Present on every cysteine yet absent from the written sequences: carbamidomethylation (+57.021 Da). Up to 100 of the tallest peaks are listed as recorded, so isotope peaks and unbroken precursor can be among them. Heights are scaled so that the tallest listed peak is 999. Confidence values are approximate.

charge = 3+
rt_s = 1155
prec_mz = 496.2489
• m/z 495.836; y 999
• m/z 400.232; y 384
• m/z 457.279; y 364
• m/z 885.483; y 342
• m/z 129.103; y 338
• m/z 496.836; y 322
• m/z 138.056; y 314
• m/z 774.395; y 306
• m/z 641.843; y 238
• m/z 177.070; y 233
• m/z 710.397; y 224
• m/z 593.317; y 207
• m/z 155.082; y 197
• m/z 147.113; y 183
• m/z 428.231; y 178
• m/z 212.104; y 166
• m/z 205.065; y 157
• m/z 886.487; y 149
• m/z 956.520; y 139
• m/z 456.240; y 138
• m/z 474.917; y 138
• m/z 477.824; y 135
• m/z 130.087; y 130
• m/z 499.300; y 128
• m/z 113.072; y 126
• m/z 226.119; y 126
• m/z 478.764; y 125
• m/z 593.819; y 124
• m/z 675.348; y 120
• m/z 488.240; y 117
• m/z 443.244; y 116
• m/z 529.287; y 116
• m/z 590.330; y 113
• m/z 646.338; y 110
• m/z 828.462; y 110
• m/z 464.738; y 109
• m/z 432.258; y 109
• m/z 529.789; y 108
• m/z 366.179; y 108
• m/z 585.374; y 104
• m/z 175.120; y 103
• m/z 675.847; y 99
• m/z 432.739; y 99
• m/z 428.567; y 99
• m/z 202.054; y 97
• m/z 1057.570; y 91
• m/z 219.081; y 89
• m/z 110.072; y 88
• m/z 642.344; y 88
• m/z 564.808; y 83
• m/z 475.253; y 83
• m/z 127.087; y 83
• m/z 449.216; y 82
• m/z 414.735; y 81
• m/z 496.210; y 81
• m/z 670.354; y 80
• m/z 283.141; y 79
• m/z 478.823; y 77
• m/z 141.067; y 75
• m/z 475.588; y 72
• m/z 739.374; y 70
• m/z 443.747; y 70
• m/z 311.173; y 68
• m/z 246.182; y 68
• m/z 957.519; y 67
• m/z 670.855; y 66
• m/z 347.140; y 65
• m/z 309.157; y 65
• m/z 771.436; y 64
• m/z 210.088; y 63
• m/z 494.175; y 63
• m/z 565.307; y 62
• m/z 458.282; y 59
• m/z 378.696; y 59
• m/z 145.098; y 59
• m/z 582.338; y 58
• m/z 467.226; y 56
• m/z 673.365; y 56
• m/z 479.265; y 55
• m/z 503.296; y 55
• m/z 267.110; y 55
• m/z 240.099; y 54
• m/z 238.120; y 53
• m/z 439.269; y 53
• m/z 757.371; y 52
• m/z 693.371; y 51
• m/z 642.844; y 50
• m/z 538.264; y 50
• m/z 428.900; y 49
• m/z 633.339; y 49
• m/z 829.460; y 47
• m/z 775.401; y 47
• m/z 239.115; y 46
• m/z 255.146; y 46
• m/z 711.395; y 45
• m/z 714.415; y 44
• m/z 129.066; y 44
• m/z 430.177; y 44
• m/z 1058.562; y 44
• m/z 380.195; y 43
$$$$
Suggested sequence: M(+15.99)GPGATAGGGEKPNVK
Probability: 0.99
Theoretical neutral mass: 1485.7246 Da
Share of listed intensity explained: 49%
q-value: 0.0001
From protein: RAB1A, member RAS oncogene family b (LOC115596778, A0A671UK56)
Residues: 194-209
Protein's organism: Sparus aurata
Measured neutral mass: 1485.725 Da
Explained peaks: y1-H2O = 129.103; y1-NH3 = 130.087; b2-CH4SO = 141.067; y1 = 147.113; a2 = 177.070; b2 = 205.065; int. GPG = 212.104; int. PGA = 226.119; b3-CH4SO = 238.120; y2 = 246.182; int. GPGA = 283.141; int. PNV = 311.173; b5-CH4SO = 366.179; y8 2+ = 414.735; y14 3+ = 428.231; y14 3+ isotope = 428.567; y14 3+ 2nd isotope = 428.900; b5 = 430.177; y4-H2O = 439.269; y9 2+ = 443.244; y9 2+ isotope = 443.747; y4 = 457.279; y4 isotope = 458.282; b6-CH4SO = 467.226; p-CH4SO 3+ = 474.917; p-CH4SO 3+ isotope = 475.253; p-CH4SO 3+ 2nd isotope = 475.588; y10 2+ = 478.764; y10 2+ isotope = 479.265; y11 2+ = 529.287; y11 2+ isotope = 529.789; b7-CH4SO = 538.264; y12 2+ = 564.808; y12 2+ isotope = 565.307; y5 = 585.374; y13 2+ = 593.317; y13 2+ isotope = 593.819; y14 2+ = 641.843; y14 2+ isotope = 642.344; y14 2+ 2nd isotope = 642.844; y15 2+ = 670.354; y15 2+ isotope = 670.855; y6 = 714.415; y7 = 771.436; y8 = 828.462; y8 isotope = 829.460; y9 = 885.483; y9 isotope = 886.487; y10 = 956.520; y10 isotope = 957.519; y11 = 1057.570

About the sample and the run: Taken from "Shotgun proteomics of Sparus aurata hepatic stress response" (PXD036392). The material is from Sparus aurata. Conditions of this sample: material: liver; trial: net handling; time: 45 days. Proteolysis was carried out with trypsin. Note that the instrument was Q Exactive.